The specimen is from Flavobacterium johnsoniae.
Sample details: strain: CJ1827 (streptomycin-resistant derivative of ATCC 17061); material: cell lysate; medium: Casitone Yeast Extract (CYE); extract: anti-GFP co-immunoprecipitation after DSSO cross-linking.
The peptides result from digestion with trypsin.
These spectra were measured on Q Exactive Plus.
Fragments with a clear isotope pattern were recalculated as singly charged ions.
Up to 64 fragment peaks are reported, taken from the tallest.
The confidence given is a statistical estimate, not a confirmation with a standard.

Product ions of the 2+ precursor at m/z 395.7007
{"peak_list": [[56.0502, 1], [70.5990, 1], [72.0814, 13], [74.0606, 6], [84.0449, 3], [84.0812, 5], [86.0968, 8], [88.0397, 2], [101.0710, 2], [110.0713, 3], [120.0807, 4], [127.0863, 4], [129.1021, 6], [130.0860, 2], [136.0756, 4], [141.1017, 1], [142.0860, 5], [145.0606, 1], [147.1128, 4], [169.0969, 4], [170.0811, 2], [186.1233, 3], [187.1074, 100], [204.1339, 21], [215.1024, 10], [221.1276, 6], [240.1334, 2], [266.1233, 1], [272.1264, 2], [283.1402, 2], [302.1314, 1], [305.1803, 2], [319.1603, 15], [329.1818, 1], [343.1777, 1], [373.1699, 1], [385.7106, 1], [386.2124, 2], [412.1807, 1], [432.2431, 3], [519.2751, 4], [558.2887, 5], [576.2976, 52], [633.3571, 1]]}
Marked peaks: {"y1+": 147.1128, "y2+": 204.1339, "y3+": 319.1603, "y4+": 432.2431, "y5+": 519.2751, "y6+": 576.2976, "b2+": 215.1024, "b3+": 272.1264, "y1-H2O+": 129.1021, "y1-NH3+": 130.0860, "y2-H2O+": 186.1233, "y3-NH3+": 302.1314, "y6-H2O+": 558.2887, "y7-H2O++": 329.1818, "a1+": 88.0397, "a2+": 187.1074, "internal GS": 145.0606, "internal GSID": 373.1699, "immonium V": 72.0814, "immonium K-NH3": 84.0812, "immonium L/I": 86.0968}
ID: DVGSIDGK - 99%
Modifications: none | Calculated mass: 789.3868 Da | Precursor error: -0.0 ppm | Matched intensity: 81% | Backbone bonds with an ion: 6 of 7 | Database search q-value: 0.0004 | Order not shown by the fragments: D1-V2